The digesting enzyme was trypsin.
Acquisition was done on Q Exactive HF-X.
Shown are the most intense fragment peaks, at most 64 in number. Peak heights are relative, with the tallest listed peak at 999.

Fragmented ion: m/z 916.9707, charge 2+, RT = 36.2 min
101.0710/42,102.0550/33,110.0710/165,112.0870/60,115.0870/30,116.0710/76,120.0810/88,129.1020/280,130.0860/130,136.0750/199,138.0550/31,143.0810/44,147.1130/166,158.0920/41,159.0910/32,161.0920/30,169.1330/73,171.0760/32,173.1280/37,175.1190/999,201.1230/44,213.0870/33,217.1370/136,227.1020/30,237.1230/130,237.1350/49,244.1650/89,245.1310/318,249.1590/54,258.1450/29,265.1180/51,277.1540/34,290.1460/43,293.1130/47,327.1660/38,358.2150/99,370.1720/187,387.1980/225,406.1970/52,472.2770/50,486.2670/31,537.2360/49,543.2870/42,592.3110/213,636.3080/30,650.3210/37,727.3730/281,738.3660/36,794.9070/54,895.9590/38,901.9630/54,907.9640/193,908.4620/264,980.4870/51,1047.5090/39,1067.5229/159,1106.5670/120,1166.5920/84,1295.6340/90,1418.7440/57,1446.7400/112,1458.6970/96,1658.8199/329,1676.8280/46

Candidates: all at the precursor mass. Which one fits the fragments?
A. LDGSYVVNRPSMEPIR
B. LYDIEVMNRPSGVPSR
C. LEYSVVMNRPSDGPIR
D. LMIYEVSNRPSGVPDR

D = LMIYEVSNRPSGVPDR. Number of matched b and y ions: 2 for A, 3 for B, 3 for C and 15 for D.

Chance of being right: 99%
Annotated peaks:
102.0550: imm(E)
112.0870: imm(R-NH3)
136.0750: imm(Y)
158.0920: y1-NH3
175.1190: y1
213.0870: PD internal
217.1370: a2
245.1310: b2
249.1590: IY-CO internal
265.1180: YE-CO internal
277.1540: IY internal
290.1460: y2
293.1130: YE internal
358.2150: b3
370.1720: y3-NH3
387.1980: y3
406.1970: IYE internal
486.2670: y4
537.2360: MIYE internal
543.2870: y5
592.3110: y11^2
650.3210: b5
727.3730: y7
738.3660: y13^2
794.9070: y14^2
907.9640: precursor-H2O^2
908.4620: precursor-NH3^2
980.4870: y9-NH3
1067.5229: y10-NH3
1106.5670: b9
1166.5920: y11-NH3
1295.6340: y12-NH3
1418.7440: a13
1446.7400: b13
1458.6970: y13-NH3
1658.8199: b15